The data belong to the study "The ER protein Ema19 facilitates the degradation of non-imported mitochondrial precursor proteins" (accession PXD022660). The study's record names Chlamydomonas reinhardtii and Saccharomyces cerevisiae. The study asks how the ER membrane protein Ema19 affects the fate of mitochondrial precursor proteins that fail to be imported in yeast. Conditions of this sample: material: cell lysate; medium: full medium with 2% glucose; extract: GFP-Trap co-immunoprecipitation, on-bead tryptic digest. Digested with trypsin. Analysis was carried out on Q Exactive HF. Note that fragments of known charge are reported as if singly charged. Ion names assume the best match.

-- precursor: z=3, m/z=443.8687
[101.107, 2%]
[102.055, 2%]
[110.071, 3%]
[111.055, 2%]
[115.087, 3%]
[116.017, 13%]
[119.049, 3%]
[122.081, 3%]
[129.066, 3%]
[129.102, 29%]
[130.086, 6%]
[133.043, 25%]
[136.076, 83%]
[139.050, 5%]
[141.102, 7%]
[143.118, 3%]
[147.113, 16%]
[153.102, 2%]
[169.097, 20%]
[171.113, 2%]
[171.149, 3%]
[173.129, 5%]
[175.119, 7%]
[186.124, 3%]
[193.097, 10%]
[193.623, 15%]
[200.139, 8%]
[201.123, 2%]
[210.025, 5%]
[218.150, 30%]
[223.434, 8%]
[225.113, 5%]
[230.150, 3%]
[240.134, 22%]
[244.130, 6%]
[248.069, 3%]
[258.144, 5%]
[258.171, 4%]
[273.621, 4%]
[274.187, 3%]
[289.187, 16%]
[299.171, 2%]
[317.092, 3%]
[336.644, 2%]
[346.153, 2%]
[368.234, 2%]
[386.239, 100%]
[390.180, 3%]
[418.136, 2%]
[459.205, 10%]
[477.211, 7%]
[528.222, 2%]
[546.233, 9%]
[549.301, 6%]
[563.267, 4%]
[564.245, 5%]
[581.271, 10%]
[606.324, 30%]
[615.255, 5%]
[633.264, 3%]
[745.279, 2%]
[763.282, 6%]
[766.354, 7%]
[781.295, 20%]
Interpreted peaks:
m/z 147.113: y1 +K
m/z 218.150: y2 +A
m/z 289.187: y3 +A
m/z 386.239: y4 +P
m/z 193.623: y4(2+)
m/z 549.301: y5 +Y
m/z 606.324: y6 +G
m/z 766.354: y7 +C[Carbamidomethyl]
m/z 230.150: b2 +KT
m/z 390.180: b3 +C[Carbamidomethyl]
m/z 477.211: b4 +S
m/z 564.245: b5 +S
m/z 781.295: b7 +C[Carbamidomethyl]G
m/z 129.102: y1-H2O
m/z 130.086: y1-NH3
m/z 200.139: y2-H2O
m/z 201.123: y2-NH3
m/z 459.205: b4-H2O
m/z 546.233: b5-H2O
m/z 273.621: b5-H2O(2+)
m/z 763.282: b7-H2O
m/z 101.107: a1
m/z 141.102: PA-CO internal
m/z 169.097: PA internal
m/z 240.134: PAA internal
m/z 248.069: C[Carbamidomethyl]S internal
m/z 133.043: immonium C(cam)
m/z 136.076: immonium Y
Interpretation: KTC[Carbamidomethyl]SSC[Carbamidomethyl]GYPAAK
Confidence: high, 99%
Monoisotopic mass: 1328.5853 Da
Intensity explained: 77%
Bonds covered: 10 of 11
Protein match: Large ribosomal subunit protein eL37A (RPL37A, P49166)